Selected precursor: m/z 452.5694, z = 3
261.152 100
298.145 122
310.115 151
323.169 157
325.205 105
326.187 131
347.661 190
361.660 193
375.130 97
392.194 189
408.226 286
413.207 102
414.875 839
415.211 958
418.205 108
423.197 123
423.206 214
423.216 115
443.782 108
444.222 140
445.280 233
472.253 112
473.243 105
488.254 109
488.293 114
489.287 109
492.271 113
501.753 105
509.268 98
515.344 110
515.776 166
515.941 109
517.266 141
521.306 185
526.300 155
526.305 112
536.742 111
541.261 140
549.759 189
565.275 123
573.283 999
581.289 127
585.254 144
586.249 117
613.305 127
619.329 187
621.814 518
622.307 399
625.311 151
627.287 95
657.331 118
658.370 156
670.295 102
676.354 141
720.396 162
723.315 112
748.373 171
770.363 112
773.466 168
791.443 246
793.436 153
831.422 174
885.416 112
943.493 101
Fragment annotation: {"261.152": "y2 +NK", "408.226": "y3 +F", "521.306": "y4 +I", "658.370": "y5 +H", "943.493": "y8 +LGD", "472.253": "y8 2+", "515.776": "y9 2+ +S", "573.283": "y10 2+ +N(+0.98)", "621.814": "y11 2+ +P", "414.875": "y11 3+", "413.207": "b4", "418.205": "b8 2+", "613.305": "y11-NH3 2+", "509.268": "b5-NH3", "310.115": "GDH internal", "423.197": "LGDH internal", "585.254": "PN(+0.98)SLGD internal", "415.211": "y11 3+ isotope"}
Putative peptide: LPN(+0.98)SLGDHIFNK (confidence 0.99)
Modifications: deamidation on N3
Calculated monoisotopic mass: 1354.6881 Da
Matched intensity: 44%
Cleavages seen: 8 of 11
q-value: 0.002
Observed mass: 1354.686 Da

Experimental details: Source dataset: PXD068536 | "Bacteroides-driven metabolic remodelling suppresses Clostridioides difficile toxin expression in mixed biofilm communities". The sample under study is from Phocaeicola dorei CL02T00C15. The study asks how Bacteroides species change Clostridioides difficile toxin expression in mixed biofilms. Proteomics compares Phocaeicola (Bacteroides) dorei biofilms grown alone with biofilms co-cultured with C. difficile, three biological replicates each. Biofilms in SAB+ medium under anaerobic conditions; tryptic digestion; label-free nanoLC (C18 PepSep) coupled to timsTOF Pro in DDA-PASEF mode. Sample conditions: strain: CL02T00C15; medium: SAB+ broth. Proteins were digested with trypsin. Acquisition was done on timsTOF Pro.